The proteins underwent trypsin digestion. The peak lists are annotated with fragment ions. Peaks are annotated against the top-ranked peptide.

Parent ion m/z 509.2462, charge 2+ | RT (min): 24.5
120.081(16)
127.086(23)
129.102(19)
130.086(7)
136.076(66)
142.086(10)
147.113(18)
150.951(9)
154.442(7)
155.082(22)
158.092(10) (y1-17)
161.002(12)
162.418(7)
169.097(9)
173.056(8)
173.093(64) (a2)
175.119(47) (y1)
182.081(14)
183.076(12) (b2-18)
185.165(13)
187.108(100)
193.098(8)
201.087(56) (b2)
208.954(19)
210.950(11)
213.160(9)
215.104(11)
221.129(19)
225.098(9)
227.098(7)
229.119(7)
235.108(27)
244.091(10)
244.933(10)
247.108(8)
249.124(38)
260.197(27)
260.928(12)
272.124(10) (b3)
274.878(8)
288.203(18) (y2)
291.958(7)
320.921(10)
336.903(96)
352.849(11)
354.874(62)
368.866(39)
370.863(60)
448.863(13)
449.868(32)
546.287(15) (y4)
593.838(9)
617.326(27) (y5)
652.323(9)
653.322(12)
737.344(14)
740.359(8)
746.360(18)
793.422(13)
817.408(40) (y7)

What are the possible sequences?
AEAEAEELR [0.99]

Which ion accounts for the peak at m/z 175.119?
Identity of m/z 175.119: y1 - the last residue (R), charge 1+.

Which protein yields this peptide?
Dynein-1, subspecies f (PTSG_10214, F2UQM7, Salpingoeca rosetta), residues 919 to 927.